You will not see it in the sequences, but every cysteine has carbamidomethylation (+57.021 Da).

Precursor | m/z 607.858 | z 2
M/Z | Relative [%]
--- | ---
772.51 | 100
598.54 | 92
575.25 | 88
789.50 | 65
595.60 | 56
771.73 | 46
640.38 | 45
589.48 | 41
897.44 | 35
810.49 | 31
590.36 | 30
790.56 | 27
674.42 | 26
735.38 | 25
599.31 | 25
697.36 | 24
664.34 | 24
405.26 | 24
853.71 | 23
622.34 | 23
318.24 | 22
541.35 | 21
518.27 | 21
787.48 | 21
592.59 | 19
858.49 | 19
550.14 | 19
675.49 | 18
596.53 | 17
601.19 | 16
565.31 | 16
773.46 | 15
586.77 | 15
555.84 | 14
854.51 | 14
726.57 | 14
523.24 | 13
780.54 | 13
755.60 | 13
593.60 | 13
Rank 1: GTVVALVGLSGGGK
Estimated confidence: very strong, 99%
Also possible: none found
Molecular formula: C53H95N15O17
Monoisotopic mass: 1213.7030 Da
Order not shown by the fragments: G1-V4, G11-K14
Fragment assignments: y4 (318.24), y5 (405.26), y6 (518.27), b6-H2O (523.24), b6 (541.35), y7 (575.25), prec-H2O++ (598.54), b7-H2O (622.34), b7 (640.38), y8 (674.42), b8 (697.36), y9 (787.48), b9 (810.49), y10 (858.49), b10 (897.44)

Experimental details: Sample: Magallana gigas. Sample details: material: gill mitochondria; extract: phosphoprotein-enriched mitochondrial proteins. The digestion used trypsin. Low-resolution MS/MS; allow 0.5 m/z on fragment masses.